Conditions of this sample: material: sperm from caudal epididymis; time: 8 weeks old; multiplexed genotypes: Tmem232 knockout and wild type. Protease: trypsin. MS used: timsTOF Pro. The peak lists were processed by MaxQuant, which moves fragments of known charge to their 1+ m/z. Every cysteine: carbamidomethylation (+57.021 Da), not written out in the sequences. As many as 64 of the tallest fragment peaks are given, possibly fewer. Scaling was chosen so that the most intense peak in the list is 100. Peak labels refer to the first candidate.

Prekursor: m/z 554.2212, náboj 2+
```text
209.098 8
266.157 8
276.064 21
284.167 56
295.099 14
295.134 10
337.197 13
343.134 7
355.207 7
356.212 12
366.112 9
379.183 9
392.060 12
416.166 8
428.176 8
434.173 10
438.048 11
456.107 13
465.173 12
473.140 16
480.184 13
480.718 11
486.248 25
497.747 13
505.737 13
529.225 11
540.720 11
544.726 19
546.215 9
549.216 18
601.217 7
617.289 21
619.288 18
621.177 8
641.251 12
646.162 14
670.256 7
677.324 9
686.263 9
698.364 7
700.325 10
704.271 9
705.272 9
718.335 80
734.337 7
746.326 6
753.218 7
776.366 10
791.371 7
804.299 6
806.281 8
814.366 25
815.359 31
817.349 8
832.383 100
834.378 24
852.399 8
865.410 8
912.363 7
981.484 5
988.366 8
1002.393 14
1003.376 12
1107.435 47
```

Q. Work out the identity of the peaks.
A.
276.064  b2
284.167  y2
337.197  y3-H2O
355.207  y3
473.140  b4-H2O
486.248  y4
617.289  y5
700.325  y6-H2O
718.335  y6
814.366  y7-H2O
815.359  y7-NH3
832.383  y7
1107.435  precursor

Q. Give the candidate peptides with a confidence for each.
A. DCNTMMAHK, probability 99%

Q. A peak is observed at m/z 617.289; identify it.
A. Identity of m/z 617.289: y5 - the last 5 residues (MMAHK), charge 1+.